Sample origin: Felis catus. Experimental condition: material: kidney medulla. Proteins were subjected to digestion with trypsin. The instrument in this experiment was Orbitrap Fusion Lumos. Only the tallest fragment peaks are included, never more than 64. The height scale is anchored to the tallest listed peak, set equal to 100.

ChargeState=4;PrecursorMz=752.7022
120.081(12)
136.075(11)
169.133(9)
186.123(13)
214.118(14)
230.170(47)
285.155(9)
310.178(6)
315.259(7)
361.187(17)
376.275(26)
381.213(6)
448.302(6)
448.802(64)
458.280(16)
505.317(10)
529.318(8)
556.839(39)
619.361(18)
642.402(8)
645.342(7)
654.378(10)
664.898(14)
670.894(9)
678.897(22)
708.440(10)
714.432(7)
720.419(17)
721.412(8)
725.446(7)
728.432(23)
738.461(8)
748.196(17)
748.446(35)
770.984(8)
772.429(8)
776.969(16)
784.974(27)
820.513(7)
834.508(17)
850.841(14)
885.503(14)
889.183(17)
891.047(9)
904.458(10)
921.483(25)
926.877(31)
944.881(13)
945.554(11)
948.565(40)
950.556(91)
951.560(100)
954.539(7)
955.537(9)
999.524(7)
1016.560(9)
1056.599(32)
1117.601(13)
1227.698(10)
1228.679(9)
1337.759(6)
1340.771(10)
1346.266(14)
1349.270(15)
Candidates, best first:
1. [TMT6plex]-IDALNENK[TMT6plex]VLVLDTDYK[TMT6plex]K[TMT6plex]	firm, 99%
Modifications: a TMT 6/10/11-plex tag on the N-terminus, a TMT 6/10/11-plex tag on K8, a TMT 6/10/11-plex tag on K17 and a TMT 6/10/11-plex tag on K18
Intensity explained: 48%
Bond coverage: 14 of 17
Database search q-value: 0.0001
Species: Bos taurus
Precursor neutral mass: 3006.780 Da
Stretches of unproven order: N5-E6, T14-D15, Y16-K17
Assignments:
120.081(12) n/a
136.075(11) Y immonium
169.133(9) n/a
186.123(13) n/a
214.118(14) n/a
230.170(47) cleaved tag
285.155(9) n/a
310.178(6) n/a
315.259(7) a1
361.187(17) n/a
376.275(26) y1
381.213(6) n/a
448.302(6) n/a
448.802(64) y3 2+
458.280(16) b2
505.317(10) n/a
529.318(8) b3
556.839(39) y5 2+
619.361(18) n/a
642.402(8) b4
645.342(7) n/a
654.378(10) n/a
664.898(14) n/a
670.894(9) y7 2+
678.897(22) b8 2+
708.440(10) y12 3+
714.432(7) n/a
720.419(17) n/a
721.412(8) n/a
725.446(7) n/a
728.432(23) b9 2+
738.461(8) n/a
748.196(17) precursor-H2O 4+
748.446(35) precursor-NH3 4+
770.984(8) n/a
772.429(8) n/a
776.969(16) y9 2+
784.974(27) b10 2+
820.513(7) n/a
834.508(17) b11 2+
850.841(14) y16 3+
885.503(14) n/a
889.183(17) y17 3+
891.047(9) b12 2+
904.458(10) n/a
921.483(25) n/a
926.877(31) n/a
944.881(13) n/a
945.554(11) n/a
948.565(40) b13 2+
950.556(91) n/a
951.560(100) n/a
954.539(7) n/a
955.537(9) n/a
999.524(7) b7
1016.560(9) n/a
1056.599(32) b15 2+
1117.601(13) n/a
1227.698(10) y6
1228.679(9) n/a
1337.759(6) n/a
1340.771(10) y7
1346.266(14) n/a
1349.270(15) n/a